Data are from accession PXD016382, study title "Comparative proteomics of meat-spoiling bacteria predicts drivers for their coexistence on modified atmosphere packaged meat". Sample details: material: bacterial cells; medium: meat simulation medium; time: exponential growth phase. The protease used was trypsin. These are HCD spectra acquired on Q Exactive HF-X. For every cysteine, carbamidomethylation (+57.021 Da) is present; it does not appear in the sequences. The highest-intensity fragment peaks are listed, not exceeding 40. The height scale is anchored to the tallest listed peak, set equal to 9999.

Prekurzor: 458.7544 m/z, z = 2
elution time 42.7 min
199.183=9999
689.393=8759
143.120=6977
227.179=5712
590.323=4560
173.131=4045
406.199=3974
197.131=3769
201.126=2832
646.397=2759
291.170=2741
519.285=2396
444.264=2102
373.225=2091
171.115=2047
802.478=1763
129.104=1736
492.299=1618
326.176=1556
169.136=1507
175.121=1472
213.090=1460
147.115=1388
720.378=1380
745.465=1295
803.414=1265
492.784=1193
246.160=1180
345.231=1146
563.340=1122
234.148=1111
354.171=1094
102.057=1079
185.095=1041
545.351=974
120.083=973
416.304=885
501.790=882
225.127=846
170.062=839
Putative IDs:
* (pyro)-ELEAFVAR (favoured)
Precursor neutral mass: 915.494 Da
Identified fragments: 102.06 is Imm-E | 120.08 is Imm-F | 175.12 is y1 | 197.13 is a2 | 225.13 is b2 | 246.16 is y2 | 326.18 is a3 | 345.23 is y3 | 354.17 is b3 | 492.30 is y4 | 563.34 is y5